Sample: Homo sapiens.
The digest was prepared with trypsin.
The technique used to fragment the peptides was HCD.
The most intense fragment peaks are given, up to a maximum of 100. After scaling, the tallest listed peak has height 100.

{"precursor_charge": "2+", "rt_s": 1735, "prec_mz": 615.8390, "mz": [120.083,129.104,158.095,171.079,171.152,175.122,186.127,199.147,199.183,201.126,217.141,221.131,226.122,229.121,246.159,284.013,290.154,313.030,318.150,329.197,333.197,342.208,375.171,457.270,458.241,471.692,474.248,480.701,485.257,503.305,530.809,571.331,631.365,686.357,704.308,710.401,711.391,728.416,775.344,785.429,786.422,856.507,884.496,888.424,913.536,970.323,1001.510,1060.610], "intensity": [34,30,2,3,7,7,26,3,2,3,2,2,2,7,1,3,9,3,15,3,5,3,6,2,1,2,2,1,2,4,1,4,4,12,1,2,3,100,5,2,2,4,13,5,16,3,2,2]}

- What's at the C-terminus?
  R, arginine.

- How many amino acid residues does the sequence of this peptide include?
  Residues: 12.

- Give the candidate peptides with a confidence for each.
  (+42.01)-GAFGKPQGTVAR
How sure: 99%

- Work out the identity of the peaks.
  y7: 728.416
immonium F: 120.083
internal GK: 186.127
y9: 913.536
b3: 318.150
a3: 290.154
y1: 175.122
b4: 375.171
internal FGK: 333.197
y5: 503.305
y6: 631.365
y8: 856.507
internal TV: 201.126
b2: 171.079
y7-NH3: 711.391
y9++: 457.270
b5-H2O: 485.257
y7-H2O: 710.401
internal PQ: 226.122
y1-NH3: 158.095
y10: 1060.610
y10++: 530.809
y2: 246.159

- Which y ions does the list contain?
  y1, y2, y5, y6, y7, y8, y9 and y10.

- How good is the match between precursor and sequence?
  The calculated m/z comes out at 615.8331, for an error of +9.6 ppm.

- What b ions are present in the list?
  b2, b3 and b4.

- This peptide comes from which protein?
  Ribosomal protein uL16-like (RPL10L, Q96L21), residues 117 to 128; the same sequence is also encoded elsewhere (other genes: 1).